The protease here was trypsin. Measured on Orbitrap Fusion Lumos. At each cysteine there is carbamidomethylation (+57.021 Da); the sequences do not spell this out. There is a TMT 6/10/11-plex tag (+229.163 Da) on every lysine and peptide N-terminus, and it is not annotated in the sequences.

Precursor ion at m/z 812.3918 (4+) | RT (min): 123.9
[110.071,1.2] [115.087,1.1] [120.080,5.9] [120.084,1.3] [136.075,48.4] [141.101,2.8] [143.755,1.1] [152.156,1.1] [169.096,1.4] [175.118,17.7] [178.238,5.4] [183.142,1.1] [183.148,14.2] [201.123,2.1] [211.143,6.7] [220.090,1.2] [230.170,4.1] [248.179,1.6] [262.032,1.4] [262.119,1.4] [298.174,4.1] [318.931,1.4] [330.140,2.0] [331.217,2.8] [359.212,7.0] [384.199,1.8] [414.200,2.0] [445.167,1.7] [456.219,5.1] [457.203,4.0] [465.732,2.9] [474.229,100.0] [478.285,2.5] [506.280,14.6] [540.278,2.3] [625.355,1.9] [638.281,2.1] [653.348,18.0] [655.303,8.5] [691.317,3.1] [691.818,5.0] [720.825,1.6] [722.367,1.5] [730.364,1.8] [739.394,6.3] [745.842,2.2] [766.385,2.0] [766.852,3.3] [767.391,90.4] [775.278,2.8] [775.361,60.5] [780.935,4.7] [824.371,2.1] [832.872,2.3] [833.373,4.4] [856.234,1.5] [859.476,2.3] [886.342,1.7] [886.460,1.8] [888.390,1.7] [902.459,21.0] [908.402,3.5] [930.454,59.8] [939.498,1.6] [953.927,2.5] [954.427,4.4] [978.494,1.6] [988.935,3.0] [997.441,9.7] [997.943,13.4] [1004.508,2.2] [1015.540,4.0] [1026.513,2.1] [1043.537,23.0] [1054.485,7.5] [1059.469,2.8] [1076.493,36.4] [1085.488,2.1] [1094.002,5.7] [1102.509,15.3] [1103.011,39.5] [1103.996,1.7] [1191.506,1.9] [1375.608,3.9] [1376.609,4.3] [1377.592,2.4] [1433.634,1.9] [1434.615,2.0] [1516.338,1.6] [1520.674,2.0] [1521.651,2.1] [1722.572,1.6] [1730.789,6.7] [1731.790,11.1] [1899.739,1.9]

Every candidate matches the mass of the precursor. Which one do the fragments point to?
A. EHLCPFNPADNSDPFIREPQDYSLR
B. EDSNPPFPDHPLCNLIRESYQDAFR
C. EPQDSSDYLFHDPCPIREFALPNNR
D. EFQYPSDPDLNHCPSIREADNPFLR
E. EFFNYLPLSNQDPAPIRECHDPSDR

EFFNYLPLSNQDPAPIRECHDPSDR, candidate E.

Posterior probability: 0.99
What each peak is:
- imm H, 110.07
- imm F, 120.08
- imm Y, 136.08
- int PA-CO, 141.10
- int PA, 169.10
- y1, 175.12
- int LP-CO, 183.15
- int LS, 201.12
- int LP, 211.14
- whole tag, 230.17
- int FN, 262.12
- int PLS, 298.17
- int SNQ, 330.14
- a1, 331.22
- b1, 359.21
- int SNQD, 445.17
- y4-H2O, 456.22
- y4-NH3, 457.20
- y4, 474.23
- a2, 478.29
- b2, 506.28
- int PLSNQ, 540.28
- a3, 625.36
- b3, 653.35
- int PLSNQD, 655.30
- y11^2, 691.32
- y11^2 isotope, 691.82
- a4, 739.39
- y13-NH3^2, 766.85
- b4, 767.39
- y13^2, 775.36
- y14^2, 832.87
- y14^2 isotope, 833.37
- y7, 886.34
- y15-NH3^2, 888.39
- a5, 902.46
- b5, 930.45
- y16^2, 953.93
- y16^2 isotope, 954.43
- y17-NH3^2, 988.94
- y17^2, 997.44
- y17^2 isotope, 997.94
- a6, 1015.54
- b6-NH3, 1026.51
- b6, 1043.54
- y19-NH3^2, 1094.00
- y19^2, 1102.51
- y19^2 isotope, 1103.01